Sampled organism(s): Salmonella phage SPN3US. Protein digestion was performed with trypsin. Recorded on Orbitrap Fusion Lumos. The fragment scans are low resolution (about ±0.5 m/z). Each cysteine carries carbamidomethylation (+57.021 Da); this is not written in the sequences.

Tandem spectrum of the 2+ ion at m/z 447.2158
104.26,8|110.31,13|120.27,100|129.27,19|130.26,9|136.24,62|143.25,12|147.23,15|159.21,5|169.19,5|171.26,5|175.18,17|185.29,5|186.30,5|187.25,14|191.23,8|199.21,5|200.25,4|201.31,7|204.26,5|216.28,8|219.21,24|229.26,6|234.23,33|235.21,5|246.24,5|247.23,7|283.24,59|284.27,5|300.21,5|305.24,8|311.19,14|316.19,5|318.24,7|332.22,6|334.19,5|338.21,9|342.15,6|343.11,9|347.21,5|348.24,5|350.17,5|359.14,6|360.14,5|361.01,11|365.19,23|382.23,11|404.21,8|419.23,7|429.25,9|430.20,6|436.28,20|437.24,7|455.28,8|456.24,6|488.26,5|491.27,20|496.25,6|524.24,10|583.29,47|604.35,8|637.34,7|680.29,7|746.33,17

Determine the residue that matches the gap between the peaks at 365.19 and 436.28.
The difference is 71.09, which corresponds to alanine (A), residue mass 71.04.

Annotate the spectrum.
y(1)+ = 147.23, y(2)+ = 234.23, y(3)+ = 365.19, y(4)+ = 436.28, y(5)+ = 583.29, y(6)+ = 746.33, b(2)+ = 311.19, y(2)-H2O+ = 216.28, y(3)-H2O+ = 347.21, y(4)-NH3+ = 419.23, a(2)+ = 283.24, Y immonium = 136.24, y(4)+ 13C = 437.24

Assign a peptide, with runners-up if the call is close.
{"FYFAMSK": "99%"}

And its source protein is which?
DNA-directed RNA polymerase (SPN3US_0034, G5DEC7), residues 353 to 359.

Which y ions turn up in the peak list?
y1, y2, y3, y4, y5 and y6.